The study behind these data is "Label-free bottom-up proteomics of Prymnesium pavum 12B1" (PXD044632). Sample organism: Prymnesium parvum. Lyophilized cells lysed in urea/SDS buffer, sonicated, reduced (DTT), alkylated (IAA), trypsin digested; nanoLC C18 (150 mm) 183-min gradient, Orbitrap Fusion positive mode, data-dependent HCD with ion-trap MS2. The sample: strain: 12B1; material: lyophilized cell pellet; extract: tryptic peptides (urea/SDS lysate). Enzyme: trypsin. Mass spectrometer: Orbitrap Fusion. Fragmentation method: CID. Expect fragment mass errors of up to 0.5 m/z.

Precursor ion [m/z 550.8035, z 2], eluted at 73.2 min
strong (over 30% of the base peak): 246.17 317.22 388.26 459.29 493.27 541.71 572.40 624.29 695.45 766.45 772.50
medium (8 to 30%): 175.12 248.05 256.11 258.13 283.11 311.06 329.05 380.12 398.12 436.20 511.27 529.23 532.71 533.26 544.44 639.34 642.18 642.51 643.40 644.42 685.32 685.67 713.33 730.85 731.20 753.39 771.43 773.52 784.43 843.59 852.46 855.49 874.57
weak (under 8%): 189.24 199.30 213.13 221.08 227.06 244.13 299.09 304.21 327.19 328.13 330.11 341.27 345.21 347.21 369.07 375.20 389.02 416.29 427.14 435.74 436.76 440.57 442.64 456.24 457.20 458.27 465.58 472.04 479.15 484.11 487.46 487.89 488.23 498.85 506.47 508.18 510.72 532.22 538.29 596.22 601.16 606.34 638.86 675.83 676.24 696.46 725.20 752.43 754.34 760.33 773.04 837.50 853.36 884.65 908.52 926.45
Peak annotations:
- y1, 175.12
- y2, 246.17
- b3, 258.13
- b4-H2O, 311.06
- y3, 317.22
- b4, 329.05
- y4, 388.26
- b5-H2O, 398.12
- b5, 416.29
- y5, 459.29
- b6-H2O, 511.27
- b6, 529.23
- precursor-H2O^2, 541.71
- y6, 572.40
- b7-H2O, 624.29
- y7 or a8, 685.32
- b8-H2O, 695.45
- b8-H2O iso1, 696.46
- b8, 713.33
- b9-H2O, 766.45
- y8, 772.50
- b9, 784.43
- b10-H2O, 837.50
- y9, 843.59
- b10, 855.49
- b11-H2O, 908.52
- b11, 926.45
Top candidate: EGAASLLAAAAR - near certain
Mods: none
Precursor mass error: -5.6 ppm
Explained intensity: 57%
Bond coverage: 9 of 11
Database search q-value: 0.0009
Order not shown by the fragments: E1-A3